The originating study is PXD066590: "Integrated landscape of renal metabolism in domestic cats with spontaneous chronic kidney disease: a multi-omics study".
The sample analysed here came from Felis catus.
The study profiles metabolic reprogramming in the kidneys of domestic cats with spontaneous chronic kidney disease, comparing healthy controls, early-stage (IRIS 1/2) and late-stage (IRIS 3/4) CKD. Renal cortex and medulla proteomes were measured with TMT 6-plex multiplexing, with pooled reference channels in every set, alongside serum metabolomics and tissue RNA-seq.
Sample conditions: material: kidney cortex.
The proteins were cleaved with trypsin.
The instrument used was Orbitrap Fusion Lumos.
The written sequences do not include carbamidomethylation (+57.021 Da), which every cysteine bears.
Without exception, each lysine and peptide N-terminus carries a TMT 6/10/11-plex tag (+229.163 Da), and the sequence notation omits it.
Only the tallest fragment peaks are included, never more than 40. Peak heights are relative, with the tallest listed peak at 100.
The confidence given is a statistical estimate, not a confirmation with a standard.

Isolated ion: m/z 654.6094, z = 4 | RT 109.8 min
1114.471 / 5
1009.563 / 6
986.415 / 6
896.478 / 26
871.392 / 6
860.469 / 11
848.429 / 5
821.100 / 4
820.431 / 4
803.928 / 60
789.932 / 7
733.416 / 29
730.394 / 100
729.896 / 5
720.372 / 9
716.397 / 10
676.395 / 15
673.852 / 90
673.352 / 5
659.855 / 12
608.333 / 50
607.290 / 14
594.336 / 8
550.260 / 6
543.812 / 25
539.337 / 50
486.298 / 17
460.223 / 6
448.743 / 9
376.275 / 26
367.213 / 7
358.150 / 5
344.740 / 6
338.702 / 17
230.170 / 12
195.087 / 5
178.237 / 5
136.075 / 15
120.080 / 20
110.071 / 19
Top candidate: TKPADDEMLFIYGHYK, 99%
Mods: only the fixed ones; Formula: C113[13C]12H190N23[15N]3O32S; Precursor mass error: +0.4 ppm; Explained intensity: 86%; Bonds covered: 12 of 15; Species: Felis catus; Neutral mass: 2614.408 Da; Residues the ladder does not order: T1-K2, P3-D5
Matched peaks: y1 at 376.28, y2 at 539.34, y3 at 676.40, y3²⁺ at 338.70, y4 at 733.42, y4²⁺ at 367.21, y5 at 896.48, y5²⁺ at 448.74, y6 at 1009.56, b2²⁺ at 344.74, b5²⁺ at 486.30, b6²⁺ at 543.81, b7²⁺ at 608.33, b8²⁺ at 673.85, b9²⁺ at 730.39, b10²⁺ at 803.93, b11²⁺ at 860.47, y4-NH3 at 716.40, int. GH at 195.09, int. YGH at 358.15, immonium H at 110.07, immonium F at 120.08, immonium Y at 136.08, cleaved tag at 230.17